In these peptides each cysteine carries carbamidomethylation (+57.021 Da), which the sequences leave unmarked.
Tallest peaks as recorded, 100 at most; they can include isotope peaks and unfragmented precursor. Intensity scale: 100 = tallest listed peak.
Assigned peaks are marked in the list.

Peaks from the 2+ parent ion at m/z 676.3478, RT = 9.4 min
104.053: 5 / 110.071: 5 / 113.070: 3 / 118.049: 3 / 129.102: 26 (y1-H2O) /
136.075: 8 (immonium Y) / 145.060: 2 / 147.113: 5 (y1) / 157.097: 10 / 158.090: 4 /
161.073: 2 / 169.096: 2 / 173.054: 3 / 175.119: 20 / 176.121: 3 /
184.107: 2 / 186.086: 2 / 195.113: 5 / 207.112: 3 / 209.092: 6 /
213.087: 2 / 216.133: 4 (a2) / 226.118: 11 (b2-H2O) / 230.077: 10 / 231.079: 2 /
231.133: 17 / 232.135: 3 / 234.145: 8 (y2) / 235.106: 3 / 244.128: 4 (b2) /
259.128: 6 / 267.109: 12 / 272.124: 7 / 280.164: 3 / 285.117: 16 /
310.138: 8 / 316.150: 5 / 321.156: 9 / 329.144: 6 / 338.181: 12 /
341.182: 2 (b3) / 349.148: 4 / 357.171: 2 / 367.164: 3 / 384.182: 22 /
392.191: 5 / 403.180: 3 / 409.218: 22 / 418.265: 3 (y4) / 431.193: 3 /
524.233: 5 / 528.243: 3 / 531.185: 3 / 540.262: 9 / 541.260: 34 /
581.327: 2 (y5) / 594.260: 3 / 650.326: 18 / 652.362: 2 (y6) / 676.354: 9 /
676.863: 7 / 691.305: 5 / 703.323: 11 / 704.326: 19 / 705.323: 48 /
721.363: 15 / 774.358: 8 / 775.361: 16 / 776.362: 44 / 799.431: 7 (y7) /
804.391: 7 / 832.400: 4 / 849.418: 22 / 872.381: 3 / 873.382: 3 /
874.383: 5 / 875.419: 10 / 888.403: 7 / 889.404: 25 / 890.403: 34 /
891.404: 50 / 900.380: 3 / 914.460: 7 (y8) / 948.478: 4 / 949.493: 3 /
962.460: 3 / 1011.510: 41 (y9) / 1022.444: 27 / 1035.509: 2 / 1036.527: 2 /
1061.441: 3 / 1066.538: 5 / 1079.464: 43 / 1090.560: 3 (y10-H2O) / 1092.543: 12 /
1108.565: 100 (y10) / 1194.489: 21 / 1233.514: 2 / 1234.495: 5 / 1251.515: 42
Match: DKPPDFAYLASK
Match probability: 0.99
Calculated mass: 1350.6820 Da; Precursor error: -0.7 ppm; Bonds covered: 9 of 11; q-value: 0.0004; Residues the ladder does not order: D1-K2, L9-A10

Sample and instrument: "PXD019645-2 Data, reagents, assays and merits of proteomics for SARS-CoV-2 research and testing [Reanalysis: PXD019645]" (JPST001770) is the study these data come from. The digesting enzyme was trypsin. Spectra from Orbitrap Fusion Lumos.